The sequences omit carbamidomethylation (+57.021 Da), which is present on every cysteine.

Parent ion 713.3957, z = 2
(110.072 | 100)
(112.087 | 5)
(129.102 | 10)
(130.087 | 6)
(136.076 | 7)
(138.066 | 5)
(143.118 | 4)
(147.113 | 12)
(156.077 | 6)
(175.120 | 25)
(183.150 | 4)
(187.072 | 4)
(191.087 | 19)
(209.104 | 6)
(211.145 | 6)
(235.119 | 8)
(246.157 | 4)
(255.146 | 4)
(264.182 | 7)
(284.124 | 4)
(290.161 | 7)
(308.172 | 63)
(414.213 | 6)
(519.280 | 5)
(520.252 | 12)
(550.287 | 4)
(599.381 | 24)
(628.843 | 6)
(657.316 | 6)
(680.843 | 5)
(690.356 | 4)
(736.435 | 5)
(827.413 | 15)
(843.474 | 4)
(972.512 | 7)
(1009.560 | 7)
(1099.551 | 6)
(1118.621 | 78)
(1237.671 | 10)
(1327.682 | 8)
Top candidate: VAHPDAVHPLLEK
Match probability: 99%
Calculated mass: 1424.7776 Da; Protein: Molecular chaperone Hsp90 (SRIMR7_16025, A0ABY3Z5E6); Organism: Streptomyces rimosus; Precursor neutral mass: 1424.777 Da; Residues the ladder does not order: V1-H3, P4-D5, A6-V7, P9-L10, L11-E12
Annotation: 110.072 = H immonium, 129.102 = y1-H2O+, 130.087 = y1-NH3+, 143.118 = a2+, 147.113 = y1+, 183.150 = internal PL-CO, 187.072 = internal DA, 209.104 = internal AH, 211.145 = internal PL, 235.119 = internal HP, 284.124 = internal PDA, 290.161 = b3-H2O+, 308.172 = b3+, 414.213 = b8++, 519.280 = b10++, 520.252 = b5+, 599.381 = y5+, 690.356 = b7+, 736.435 = y6+, 827.413 = b8+, 1118.621 = y10+, 1237.671 = y11-H2O+

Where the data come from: The specimen is from Streptomyces rimosus subsp. rimosus. Experimental condition: material: cells. Proteins were cut into peptides with trypsin. MS/MS acquired on Q Exactive HF. Fragments with a clear isotope pattern were recalculated as singly charged ions.